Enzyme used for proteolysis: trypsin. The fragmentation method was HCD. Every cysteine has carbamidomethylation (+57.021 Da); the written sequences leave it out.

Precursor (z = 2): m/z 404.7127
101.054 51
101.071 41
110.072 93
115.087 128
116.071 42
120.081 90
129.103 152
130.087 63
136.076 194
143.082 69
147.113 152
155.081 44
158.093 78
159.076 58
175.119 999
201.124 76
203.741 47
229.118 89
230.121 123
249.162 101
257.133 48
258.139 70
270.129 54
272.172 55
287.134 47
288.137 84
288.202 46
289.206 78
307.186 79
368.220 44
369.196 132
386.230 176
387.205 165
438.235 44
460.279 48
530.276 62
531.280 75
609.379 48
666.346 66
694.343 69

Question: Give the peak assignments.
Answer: Imm-Y = 136.076, y1 = 147.113, y1-18 = 129.103, y6(2+) = 369.196, a2 = 115.087, b2 = 143.082, y5 = 666.346, y1-17 = 130.087, y3 = 438.235, Imm-Q = 101.071

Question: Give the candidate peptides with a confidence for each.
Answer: AADLYQK (confidence 95%)